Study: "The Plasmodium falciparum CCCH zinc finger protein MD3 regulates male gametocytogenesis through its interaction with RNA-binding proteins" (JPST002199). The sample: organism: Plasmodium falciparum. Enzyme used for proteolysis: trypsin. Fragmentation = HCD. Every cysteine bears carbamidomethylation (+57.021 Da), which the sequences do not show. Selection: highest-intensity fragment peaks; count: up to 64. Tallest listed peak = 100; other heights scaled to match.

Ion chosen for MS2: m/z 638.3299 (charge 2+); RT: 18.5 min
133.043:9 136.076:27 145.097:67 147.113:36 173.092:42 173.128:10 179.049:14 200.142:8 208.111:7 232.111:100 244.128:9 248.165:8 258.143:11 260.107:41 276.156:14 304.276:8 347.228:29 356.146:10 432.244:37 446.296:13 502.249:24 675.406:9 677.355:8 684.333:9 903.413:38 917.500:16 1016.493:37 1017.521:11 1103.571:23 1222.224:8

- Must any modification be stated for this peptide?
  No, nothing to report.

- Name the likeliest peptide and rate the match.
  TAADNQTQVSIK
Probability: 99%

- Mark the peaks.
  a2	145.097
y1	147.113
b2	173.092
b3	244.128
y3	347.228
y4	446.296
y6	675.406
y8	917.500
y10	1103.571

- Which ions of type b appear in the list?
  b2 and b3.